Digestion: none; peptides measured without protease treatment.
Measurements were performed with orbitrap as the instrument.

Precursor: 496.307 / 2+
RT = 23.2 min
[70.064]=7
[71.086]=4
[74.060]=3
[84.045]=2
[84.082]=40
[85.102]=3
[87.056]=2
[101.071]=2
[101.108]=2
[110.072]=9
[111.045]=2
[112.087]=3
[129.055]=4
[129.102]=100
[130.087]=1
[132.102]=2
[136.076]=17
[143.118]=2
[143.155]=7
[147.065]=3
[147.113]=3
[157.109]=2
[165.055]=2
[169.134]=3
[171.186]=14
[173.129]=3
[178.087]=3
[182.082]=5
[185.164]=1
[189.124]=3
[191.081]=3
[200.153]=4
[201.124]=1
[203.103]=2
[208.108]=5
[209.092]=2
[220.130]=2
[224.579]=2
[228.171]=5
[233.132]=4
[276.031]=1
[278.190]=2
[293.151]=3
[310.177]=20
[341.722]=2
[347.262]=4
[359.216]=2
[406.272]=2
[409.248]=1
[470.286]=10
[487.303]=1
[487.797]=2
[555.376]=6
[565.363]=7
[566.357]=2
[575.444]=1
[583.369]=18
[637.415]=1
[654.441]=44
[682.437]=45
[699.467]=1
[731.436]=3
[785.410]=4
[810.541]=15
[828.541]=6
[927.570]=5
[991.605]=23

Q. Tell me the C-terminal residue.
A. That is tyrosine (Y).

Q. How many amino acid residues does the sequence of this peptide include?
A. Residue count: 8.

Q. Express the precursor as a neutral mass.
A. 990.599 Da = 2 × (m/z − 1.00728).

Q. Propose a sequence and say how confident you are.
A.
1. RANKLVKY [very strong]

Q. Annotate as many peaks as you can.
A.
682.44	b6
654.44	a6
84.08	K-NH3 immonium
991.61	prec
310.18	y2
583.37	b5
136.08	Y immonium
810.54	b7
470.29	b4
565.36	b5-H2O
555.38	a5
182.08	y1
200.15	a2
293.15	y2-NH3
112.09	R-NH3 immonium
341.72	b6 2+
487.80	prec-NH3 2+
101.11	K immonium
87.06	N immonium
487.30	prec-H2O 2+
409.25	y3